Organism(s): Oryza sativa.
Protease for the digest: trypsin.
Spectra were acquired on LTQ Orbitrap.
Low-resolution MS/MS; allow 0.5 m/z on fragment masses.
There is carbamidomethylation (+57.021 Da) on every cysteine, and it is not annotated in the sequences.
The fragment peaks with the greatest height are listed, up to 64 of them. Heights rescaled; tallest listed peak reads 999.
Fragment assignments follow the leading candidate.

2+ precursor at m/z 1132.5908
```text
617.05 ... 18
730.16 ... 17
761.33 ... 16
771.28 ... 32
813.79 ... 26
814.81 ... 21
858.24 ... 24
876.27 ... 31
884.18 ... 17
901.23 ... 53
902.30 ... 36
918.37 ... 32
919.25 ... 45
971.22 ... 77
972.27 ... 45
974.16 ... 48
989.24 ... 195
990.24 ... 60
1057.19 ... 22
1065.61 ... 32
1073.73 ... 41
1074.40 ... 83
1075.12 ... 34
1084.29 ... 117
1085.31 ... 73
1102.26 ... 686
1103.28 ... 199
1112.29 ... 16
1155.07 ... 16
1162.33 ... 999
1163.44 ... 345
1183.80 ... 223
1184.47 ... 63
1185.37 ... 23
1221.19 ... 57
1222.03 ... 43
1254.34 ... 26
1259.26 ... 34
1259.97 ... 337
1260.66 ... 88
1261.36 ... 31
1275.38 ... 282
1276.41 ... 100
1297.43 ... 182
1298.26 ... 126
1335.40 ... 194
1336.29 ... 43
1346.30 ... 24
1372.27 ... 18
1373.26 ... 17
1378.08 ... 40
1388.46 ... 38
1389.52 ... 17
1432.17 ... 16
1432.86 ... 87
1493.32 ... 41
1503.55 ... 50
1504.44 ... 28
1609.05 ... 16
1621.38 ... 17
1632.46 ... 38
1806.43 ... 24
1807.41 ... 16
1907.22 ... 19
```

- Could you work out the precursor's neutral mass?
  The neutral mass is 2263.167 Da, from (m/z − 1.00728) × 2.

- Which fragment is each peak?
  771.28 -> y7 | 918.37 -> y8 +F | 1162.33 -> y10 +PF | 1275.38 -> y11 +I | 1388.46 -> y12 +I | 1503.55 -> y13 +D | 876.27 -> b7 | 989.24 -> b8 +I | 1102.26 -> b9 +I | 1346.30 -> b11 +PF | 901.23 -> y8-NH3 | 858.24 -> b7-H2O | 971.22 -> b8-H2O | 1084.29 -> b9-H2O | 1074.40 -> a9 | 902.30 -> y8-NH3 13C | 990.24 -> b8 13C | 1103.28 -> b9 13C | 1163.44 -> y10 13C | 1276.41 -> y11 13C | 1389.52 -> y12 13C | 1504.44 -> y13 13C

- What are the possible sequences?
    GIFWQEDIIPFFQNATIPK 99%

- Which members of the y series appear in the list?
  y7, y8, y10, y11, y12 and y13.

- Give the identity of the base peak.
  m/z 1162.33 is due to y10, that is, the last 10 residues (PFFQNATIPK), charge 1+.